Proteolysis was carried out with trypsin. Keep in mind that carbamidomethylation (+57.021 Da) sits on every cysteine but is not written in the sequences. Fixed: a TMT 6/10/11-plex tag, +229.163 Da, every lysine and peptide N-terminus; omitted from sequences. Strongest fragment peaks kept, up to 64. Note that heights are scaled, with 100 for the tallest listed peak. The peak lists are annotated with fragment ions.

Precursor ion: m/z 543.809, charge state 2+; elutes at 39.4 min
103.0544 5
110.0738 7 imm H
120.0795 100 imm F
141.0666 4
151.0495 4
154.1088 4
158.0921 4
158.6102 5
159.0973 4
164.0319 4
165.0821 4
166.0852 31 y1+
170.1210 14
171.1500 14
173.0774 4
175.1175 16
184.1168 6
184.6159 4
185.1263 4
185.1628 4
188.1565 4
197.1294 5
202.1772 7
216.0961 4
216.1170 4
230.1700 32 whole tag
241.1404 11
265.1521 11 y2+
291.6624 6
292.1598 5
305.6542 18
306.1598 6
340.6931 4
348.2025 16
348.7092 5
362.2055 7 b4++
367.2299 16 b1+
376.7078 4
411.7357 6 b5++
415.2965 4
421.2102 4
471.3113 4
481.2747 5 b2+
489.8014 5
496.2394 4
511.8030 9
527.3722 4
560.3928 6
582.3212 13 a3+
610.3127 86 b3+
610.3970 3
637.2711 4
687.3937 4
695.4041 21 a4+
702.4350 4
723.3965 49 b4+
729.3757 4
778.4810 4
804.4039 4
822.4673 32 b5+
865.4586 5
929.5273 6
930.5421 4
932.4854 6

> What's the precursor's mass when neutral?
1085.603 Da, obtained as 2 × (m/z − 1.00728).

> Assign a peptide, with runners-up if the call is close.
HNEIVVF [probable, 95%]

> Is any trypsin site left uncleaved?
There are none.

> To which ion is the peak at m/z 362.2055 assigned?
The peak at m/z 362.2055 is b4++: the first 4 residues (HNEI), charge 2+.

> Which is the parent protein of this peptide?
Heme-binding protein 2 (HaLaN_28595, A0A6A0ADE1, Haematococcus lacustris), residues 225 to 231.